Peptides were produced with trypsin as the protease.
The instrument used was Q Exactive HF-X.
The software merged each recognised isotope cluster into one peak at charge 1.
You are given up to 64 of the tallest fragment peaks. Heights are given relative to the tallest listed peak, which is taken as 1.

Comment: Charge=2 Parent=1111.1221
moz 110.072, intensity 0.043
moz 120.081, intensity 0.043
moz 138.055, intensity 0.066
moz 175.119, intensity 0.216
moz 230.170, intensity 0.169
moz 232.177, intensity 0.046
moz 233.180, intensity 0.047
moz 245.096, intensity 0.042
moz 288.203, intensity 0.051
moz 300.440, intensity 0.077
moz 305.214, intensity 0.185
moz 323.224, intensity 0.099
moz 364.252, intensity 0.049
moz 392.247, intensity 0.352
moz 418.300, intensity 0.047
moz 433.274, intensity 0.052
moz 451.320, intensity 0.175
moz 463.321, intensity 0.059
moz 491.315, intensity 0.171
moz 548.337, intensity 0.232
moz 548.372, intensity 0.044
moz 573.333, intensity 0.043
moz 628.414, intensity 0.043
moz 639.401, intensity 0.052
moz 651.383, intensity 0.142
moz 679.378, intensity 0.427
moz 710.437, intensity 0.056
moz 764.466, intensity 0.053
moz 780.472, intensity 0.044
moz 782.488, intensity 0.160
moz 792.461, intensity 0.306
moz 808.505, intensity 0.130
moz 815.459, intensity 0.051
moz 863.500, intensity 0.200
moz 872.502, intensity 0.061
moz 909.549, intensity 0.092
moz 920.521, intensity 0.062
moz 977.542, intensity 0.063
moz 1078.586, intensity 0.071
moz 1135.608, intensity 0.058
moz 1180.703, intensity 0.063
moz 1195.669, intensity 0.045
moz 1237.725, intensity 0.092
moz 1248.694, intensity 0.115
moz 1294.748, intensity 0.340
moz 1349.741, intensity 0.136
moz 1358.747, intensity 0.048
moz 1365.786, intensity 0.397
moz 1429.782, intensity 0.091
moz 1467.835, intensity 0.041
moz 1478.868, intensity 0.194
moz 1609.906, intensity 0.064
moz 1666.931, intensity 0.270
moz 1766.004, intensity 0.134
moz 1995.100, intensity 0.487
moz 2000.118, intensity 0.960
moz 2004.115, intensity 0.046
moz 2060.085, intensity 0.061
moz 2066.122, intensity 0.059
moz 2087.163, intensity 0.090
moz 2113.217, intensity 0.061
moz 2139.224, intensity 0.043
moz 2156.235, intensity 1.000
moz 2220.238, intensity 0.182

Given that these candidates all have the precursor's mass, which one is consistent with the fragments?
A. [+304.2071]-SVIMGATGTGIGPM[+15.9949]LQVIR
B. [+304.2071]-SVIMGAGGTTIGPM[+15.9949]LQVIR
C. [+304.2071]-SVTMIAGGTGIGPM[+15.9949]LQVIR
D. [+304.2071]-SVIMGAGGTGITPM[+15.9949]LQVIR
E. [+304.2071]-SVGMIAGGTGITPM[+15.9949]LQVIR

E, that is, [+304.2071]-SVGMIAGGTGITPM[+15.9949]LQVIR. Ion types: b and y; matched: 11 for A, 14 for B, 8 for C, 16 for D and 18 for E.

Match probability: 99%
Matched peaks:
175.119 y1 +R
288.203 y2 +I
628.414 y5 +LQV
872.502 y7 +PM[+15.9949]
1358.747 y13
1429.782 y14 +A
392.247 b1 +[+304.2071]-S
491.315 b2 +V
548.337 b3 +G
679.378 b4 +M
792.461 b5 +I
863.500 b6 +A
920.521 b7 +G
977.542 b8 +G
1078.586 b9 +T
1135.608 b10 +G
1248.694 b11 +I
1349.741 b12 +T
808.505 y7-64
909.549 y8-64
1180.703 y11-64
1237.725 y12-64
1294.748 y13-64
1365.786 y14-64
1478.868 y15-64
1609.906 y16-64
1666.931 y17-64
1766.004 y18-64
364.252 a1
463.321 a2
651.383 a4
764.466 a5
305.214 intact tag